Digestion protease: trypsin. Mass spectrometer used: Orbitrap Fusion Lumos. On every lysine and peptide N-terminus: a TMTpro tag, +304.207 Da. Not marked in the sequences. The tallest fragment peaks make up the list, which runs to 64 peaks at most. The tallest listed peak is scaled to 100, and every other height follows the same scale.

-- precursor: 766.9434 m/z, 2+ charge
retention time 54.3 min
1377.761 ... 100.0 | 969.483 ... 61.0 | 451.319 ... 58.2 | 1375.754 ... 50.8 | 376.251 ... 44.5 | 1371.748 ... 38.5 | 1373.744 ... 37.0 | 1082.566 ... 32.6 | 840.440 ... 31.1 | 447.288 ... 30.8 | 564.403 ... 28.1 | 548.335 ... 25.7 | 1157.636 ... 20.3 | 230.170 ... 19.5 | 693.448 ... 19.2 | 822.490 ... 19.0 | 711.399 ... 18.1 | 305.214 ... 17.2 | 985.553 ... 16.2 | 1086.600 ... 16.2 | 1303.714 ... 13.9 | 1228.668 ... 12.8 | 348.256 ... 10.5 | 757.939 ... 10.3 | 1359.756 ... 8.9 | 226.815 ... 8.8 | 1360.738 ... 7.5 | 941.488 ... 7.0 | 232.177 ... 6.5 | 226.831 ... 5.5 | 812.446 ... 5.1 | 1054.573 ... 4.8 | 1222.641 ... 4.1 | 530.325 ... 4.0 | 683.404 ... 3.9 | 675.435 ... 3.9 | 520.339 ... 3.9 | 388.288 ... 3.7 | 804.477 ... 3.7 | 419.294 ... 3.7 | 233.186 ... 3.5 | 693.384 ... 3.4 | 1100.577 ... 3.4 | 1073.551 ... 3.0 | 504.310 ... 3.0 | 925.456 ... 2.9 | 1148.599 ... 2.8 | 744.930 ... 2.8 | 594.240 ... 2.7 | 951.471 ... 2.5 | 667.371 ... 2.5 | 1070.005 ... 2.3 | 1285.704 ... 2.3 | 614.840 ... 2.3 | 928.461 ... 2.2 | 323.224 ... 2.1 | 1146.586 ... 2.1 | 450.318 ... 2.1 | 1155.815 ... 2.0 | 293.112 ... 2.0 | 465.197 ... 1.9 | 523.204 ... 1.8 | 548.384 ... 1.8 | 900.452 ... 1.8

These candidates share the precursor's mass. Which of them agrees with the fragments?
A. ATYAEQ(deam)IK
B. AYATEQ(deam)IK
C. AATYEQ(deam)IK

Candidate C.

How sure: very strong
Peaks accounted for: [(293.11, "int(YE)"), (305.21, "whole tag"), (348.26, "a1"), (376.25, "b1"), (419.29, "a2"), (447.29, "b2"), (451.32, "y1"), (465.20, "int(ATYE)"), (520.34, "a3"), (523.20, "int(TYEQ(deam))"), (530.33, "b3-H2O"), (548.34, "b3"), (564.40, "y2"), (675.44, "y3-H2O"), (683.40, "a4"), (693.38, "b4-H2O"), (693.45, "y3"), (711.40, "b4"), (757.94, "precursor-H2O^2+"), (804.48, "y4-H2O"), (812.45, "a5"), (822.49, "y4"), (840.44, "b5"), (941.49, "a6"), (951.47, "b6-H2O"), (969.48, "b6"), (985.55, "y5"), (1054.57, "a7"), (1082.57, "b7"), (1086.60, "y6"), (1157.64, "y7")]